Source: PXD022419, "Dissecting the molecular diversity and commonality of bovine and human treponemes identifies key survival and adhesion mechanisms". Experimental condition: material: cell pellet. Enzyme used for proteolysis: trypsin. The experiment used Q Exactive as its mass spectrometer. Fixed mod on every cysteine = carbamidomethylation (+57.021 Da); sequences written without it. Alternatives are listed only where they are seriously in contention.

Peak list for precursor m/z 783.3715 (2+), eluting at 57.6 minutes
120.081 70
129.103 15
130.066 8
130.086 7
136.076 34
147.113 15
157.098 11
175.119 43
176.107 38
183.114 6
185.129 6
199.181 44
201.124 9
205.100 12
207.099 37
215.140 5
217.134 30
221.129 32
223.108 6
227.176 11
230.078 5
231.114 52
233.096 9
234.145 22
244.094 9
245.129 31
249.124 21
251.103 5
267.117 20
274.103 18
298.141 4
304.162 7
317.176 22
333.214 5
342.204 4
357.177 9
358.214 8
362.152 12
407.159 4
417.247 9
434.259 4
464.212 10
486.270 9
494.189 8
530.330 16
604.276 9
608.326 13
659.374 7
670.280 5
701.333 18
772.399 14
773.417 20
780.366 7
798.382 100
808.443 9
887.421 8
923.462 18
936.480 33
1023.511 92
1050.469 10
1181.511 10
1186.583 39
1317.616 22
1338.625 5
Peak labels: 1023.511 (y8); 120.081 (immonium F); 231.114 (b2-H2O); 199.181 (II-CO internal); 175.119 (y1); 1186.583 (y9); 136.076 (immonium Y); 936.480 (y7); 221.129 (a2); 1317.616 (y10); 249.124 (b2); 773.417 (y6); 530.330 (y4); 362.152 (b3-H2O); 205.100 (TM-CO internal); 227.176 (II internal); 417.247 (y3); 233.096 (TM internal); 357.177 (NEI internal); 244.094 (NE internal); 494.189 (SYNE internal); 304.162 (y2); 659.374 (y5); 223.108 (YS-CO internal); 251.103 (YS internal); 407.159 (YNE internal)
Peptide call: FTMYSYNEIIER (prob. 99%)
Chemical formula: C71H104N16O22S; Monoisotopic mass: 1564.7232 Da; Mass error: +3.4 ppm; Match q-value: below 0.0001; Stretches of unproven order: F1-T2